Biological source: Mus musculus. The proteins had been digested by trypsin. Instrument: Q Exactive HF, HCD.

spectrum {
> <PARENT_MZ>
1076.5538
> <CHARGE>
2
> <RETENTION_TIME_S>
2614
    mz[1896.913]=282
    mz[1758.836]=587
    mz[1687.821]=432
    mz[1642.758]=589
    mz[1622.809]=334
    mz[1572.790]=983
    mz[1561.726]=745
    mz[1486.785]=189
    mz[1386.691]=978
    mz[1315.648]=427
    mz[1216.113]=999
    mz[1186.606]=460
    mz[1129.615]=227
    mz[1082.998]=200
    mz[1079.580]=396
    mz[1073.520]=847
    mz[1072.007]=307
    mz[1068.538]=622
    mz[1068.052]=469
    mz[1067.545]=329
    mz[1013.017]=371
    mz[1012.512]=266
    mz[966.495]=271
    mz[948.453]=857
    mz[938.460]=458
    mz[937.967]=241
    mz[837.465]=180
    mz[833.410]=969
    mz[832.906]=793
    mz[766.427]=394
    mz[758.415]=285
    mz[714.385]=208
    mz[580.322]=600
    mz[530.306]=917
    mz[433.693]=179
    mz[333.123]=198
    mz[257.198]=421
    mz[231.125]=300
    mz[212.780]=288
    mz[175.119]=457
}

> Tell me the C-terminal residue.
R, that is, arginine.

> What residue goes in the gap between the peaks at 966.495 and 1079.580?
Observed 113.085, residue mass 113.084, matched to leucine or isoleucine (L/I).

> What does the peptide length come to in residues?
19 residues long.

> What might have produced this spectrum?
KKHADSVAELGEQ(deam)IDNLQR - very likely

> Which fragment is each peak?
175.119 is y1, 530.306 is y4, 758.415 is y6, 1073.520 is y9, 1186.606 is y10, 1315.648 is y11, 1386.691 is y12, 1572.790 is y14, 1687.821 is y15, 1758.836 is y16, 948.453 is y17²⁺, 1012.512 is y18²⁺, 257.198 is b2, 580.322 is b5, 766.427 is b7, 837.465 is b8, 966.495 is b9, 1079.580 is b10, 1622.809 is b15, 1067.545 is p-H2O²⁺, 1068.052 is p-NH3²⁺, 1013.017 is y18²⁺ M+1

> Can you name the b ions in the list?
b2, b5, b7, b8, b9, b10 and b15.

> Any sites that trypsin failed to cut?
After K1 and K2; 2 in total.

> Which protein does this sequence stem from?
Myosin-2 (Myh2, G3UW82), residues 1201 to 1219 (not unique: other genes encoding it, 5).